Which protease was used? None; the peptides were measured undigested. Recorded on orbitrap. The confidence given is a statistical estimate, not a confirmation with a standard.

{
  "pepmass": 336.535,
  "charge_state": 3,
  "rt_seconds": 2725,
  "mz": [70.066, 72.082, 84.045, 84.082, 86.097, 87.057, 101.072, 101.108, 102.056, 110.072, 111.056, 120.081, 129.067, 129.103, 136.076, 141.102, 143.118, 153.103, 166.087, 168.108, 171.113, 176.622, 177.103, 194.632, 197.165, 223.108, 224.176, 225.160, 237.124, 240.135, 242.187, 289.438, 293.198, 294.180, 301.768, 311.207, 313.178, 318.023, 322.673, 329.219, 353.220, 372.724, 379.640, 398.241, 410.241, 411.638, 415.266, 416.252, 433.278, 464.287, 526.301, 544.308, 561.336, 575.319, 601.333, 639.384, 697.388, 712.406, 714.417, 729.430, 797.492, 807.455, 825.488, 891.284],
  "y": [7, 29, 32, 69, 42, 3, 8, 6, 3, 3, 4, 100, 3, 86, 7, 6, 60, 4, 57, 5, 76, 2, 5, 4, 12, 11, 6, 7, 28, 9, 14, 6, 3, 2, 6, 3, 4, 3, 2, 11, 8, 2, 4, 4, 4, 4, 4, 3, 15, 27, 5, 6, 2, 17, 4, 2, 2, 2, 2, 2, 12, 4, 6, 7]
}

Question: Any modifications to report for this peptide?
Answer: No modification to report.

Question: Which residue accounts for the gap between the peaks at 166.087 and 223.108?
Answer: The gap amounts to 57.021; the matching residue is glycine (G) at residue mass 57.021.

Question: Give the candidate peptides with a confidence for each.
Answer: KLSSQKLGF - 0.99

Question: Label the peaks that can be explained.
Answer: imm Q-NH3 = 84.045, imm K-NH3 = 84.082, imm L/I = 86.097, imm Q = 101.072, a1 = 101.108, imm F = 120.081, y1 = 166.087, y2 = 223.108, b2-H2O = 224.176, b2-NH3 = 225.160, b2 = 242.187, b3-H2O = 311.207, b3 = 329.219, b4-H2O = 398.241, b4 = 416.252, y4 = 464.287, b5-H2O = 526.301, b5 = 544.308, y5-NH3 = 575.319, b8-NH3 = 825.488

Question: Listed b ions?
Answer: b2, b3, b4 and b5.

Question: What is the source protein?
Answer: Alpha-1,6-mannosylglycoprotein 6-beta-N-acetylglucosaminyltransferase A (MGAT5, Q09328), residues 8 to 16.